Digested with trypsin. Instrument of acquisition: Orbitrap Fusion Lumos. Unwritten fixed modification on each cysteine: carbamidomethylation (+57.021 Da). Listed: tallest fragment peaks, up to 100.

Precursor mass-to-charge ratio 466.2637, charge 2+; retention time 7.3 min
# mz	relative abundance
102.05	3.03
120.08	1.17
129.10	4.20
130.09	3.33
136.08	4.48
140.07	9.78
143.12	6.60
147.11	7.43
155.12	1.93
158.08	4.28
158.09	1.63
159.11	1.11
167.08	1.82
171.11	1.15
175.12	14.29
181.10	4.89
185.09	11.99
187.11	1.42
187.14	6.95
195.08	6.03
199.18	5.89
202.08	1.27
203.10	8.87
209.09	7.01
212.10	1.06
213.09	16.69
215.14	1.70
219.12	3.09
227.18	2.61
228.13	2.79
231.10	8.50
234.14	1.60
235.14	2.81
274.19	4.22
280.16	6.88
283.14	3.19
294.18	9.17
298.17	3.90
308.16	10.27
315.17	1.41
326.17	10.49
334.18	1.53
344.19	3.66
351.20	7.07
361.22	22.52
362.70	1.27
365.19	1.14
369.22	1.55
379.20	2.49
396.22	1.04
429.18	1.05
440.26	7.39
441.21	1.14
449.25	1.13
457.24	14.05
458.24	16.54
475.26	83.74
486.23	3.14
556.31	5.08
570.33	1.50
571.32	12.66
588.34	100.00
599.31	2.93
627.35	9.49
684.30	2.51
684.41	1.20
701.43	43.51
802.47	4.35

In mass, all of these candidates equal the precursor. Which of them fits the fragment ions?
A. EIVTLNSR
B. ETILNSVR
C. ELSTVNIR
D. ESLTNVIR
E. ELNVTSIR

Option: B; peptide: ETILNSVR. Totals of matched b and y ions: 2 for A, 8 for B, 2 for C, 2 for D and 2 for E.

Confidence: high
Annotation: 102.05: a1 | 158.09: y1-NH3 | 159.11: int. SV-CO | 175.12: y1 | 187.11: int. SV | 187.14: int. TI-CO | 199.18: int. IL-CO | 202.08: int. NS | 203.10: a2 | 213.09: b2-H2O | 215.14: int. TI | 227.18: int. IL | 228.13: int. LN | 231.10: b2 | 274.19: y2 | 315.17: int. LNS | 326.17: b3-H2O | 344.19: y3-NH3 | 361.22: y3 | 458.24: y4-NH3 | 475.26: y4 | 570.33: y5-H2O | 588.34: y5 | 684.41: y6-NH3 | 701.43: y6 | 802.47: y7